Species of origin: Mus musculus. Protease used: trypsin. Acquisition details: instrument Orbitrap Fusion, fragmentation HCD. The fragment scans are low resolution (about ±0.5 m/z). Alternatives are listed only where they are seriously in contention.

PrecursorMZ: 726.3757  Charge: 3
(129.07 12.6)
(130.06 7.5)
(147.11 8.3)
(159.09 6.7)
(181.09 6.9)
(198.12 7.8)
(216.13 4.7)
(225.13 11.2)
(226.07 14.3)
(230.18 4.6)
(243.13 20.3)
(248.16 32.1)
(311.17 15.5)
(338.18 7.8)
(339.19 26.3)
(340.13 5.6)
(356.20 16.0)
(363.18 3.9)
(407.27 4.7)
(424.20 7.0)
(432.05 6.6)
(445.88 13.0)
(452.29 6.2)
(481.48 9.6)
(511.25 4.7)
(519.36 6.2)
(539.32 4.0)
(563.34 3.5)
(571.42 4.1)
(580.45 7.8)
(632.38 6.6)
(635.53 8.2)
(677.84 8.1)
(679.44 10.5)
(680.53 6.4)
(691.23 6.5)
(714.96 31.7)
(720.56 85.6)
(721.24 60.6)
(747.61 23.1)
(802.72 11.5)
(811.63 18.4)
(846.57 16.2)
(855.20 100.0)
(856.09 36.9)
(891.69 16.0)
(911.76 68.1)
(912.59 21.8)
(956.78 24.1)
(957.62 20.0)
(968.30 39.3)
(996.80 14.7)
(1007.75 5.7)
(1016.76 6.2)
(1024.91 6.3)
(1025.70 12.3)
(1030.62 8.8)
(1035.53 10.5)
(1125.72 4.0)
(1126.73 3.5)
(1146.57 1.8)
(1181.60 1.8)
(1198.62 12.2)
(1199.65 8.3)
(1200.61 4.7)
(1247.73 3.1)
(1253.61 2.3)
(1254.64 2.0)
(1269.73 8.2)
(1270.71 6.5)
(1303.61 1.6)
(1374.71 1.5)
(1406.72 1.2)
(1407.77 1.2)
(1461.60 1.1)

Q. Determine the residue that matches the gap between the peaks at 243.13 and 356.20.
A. gap=113.07; residue=leucine or isoleucine (L/I); residue mass=113.08

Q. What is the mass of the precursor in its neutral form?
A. Using (m/z − 1.00728) × 3, the mass is 2176.105 Da.

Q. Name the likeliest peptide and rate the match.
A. QNLLSQSHAYQQFLRDTK
Conf.: 99%

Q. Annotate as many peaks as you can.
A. 147.11 -> y1; 248.16 -> y2; 363.18 -> y3; 519.36 -> y4; 632.38 -> y5; 1035.53 -> y8; 1198.62 -> y9; 1269.73 -> y10; 635.53 -> y10(2+); 424.20 -> y10(3+); 1406.72 -> y11; 747.61 -> y12(2+); 811.63 -> y13(2+); 855.20 -> y14(2+); 911.76 -> y15(2+); 968.30 -> y16(2+); 1024.91 -> y17(2+); 243.13 -> b2; 356.20 -> b3; 129.07 -> y1-H2O; 230.18 -> y2-H2O; 225.13 -> b2-H2O; 226.07 -> b2-NH3; 338.18 -> b3-H2O; 339.19 -> b3-NH3; 452.29 -> b4-NH3; 539.32 -> b5-NH3; 481.48 -> b9-H2O(2+); 1253.61 -> b11-NH3; 956.78 -> b16-H2O(2+); 677.84 -> b17(3+) or y17-H2O(3+); 720.56 -> p-H2O(3+); 1199.65 -> y9+i; 1254.64 -> b11-NH3+i; 1407.77 -> y11+i

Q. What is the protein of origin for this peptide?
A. Spectrin beta chain, non-erythrocytic 1 (Sptbn1, Q62261), residues 1162 to 1179.

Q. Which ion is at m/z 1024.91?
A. The ion y17(2+) accounts for m/z 1024.91: the last 17 residues (NLLSQSHAYQQFLRDTK), charge 2+.